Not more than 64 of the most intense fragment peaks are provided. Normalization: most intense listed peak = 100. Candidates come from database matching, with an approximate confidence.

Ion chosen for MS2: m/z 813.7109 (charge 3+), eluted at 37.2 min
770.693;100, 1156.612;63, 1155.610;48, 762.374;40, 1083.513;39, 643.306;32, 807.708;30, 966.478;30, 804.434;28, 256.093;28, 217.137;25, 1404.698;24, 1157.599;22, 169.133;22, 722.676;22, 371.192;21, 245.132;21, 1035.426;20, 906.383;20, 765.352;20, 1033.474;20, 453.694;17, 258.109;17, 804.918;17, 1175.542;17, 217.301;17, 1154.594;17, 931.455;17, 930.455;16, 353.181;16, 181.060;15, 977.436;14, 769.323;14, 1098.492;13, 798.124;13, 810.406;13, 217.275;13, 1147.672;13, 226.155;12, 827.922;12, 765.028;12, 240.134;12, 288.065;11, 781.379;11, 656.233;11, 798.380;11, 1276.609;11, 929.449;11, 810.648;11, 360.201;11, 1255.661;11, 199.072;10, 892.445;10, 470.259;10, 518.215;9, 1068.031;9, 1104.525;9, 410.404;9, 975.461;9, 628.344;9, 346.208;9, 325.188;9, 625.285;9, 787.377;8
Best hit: LMLMSRNEEATKHLEC[+305.0682]TK, probability 40%
Observed mass: 2438.111 Da
Matched peaks: 762.374 [b13-H2O 2+], 807.708 [p-H2O 3+], 217.137 [a2], 1404.698 [b12], 245.132 [b2], 1035.426 [y6], 1175.542 [b10], 827.922 [b14 2+], 656.233 [y3], 1276.609 [b11], 892.445 [b15 2+], 518.215 [y6 2+], 1104.525 [b9], 975.461 [b8]

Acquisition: The biological material was derived from Mus musculus. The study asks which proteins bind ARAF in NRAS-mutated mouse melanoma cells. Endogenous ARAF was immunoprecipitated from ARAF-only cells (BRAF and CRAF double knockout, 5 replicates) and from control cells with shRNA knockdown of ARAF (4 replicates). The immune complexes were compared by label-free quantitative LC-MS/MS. Recorded for this sample: strain: NRAS-mutated mouse melanoma cells; material: cultured melanoma cells; medium: HAM F-12 with 10% fetal bovine serum; extract: anti-ARAF immunoprecipitation, on-bead tryptic digest. Digestion of the proteins employed trypsin. Acquisition details: instrument Q Exactive HF-X, fragmentation HCD.